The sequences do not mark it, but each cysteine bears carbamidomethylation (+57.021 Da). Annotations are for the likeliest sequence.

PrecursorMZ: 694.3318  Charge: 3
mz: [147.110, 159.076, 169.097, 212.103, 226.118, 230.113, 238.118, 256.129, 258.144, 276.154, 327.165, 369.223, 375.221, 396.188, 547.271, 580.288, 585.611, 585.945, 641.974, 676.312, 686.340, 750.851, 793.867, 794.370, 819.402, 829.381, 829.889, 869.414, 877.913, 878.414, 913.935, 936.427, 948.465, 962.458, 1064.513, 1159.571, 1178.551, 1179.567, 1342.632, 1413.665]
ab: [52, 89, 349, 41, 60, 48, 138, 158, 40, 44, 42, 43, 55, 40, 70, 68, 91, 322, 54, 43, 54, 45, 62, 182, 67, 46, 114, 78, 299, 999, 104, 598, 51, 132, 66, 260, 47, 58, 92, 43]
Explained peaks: 276.15: y2 +EK; 375.22: y3 +V; 547.27: y5 +GD; 676.31: y6 +E; 936.43: y8 +PY; 1064.51: y9 +K; 1178.55: y10 +N; 793.87: y14(2+); 829.38: y15(2+) +A; 877.91: y16(2+) +P; 159.08: b2 +AS; 256.13: b3 +P; 327.17: b4 +A; 258.14: y2-H2O; 238.12: b3-H2O
ID: ASPAPASSAYNKPYEGDVEK (confidence 99%)
Mods: none
Formula: C91H137N23O33
Error: -0.6 ppm
Backbone bonds with an ion: 12 of 19
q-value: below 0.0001
Protein: Transcription elongation factor (SMACR_05797, A0A8S8ZIT1)
Position in protein: 103-122
Protein's organism: Sordaria macrospora
Neutral mass: 2079.974 Da
Order taken from the database: A1-S2, S7-Y10, P13-Y14, G16-D17, E19-K20

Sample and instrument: The specimen is from Sordaria macrospora. Sample details: strain: R19027 (wild type); genotype: wild type; genome: PRJNA391581; material: mycelium; time: 7 days; medium: BMM liquid medium; method: trypsin digestion, pH 8. Proteins were cut into peptides with trypsin.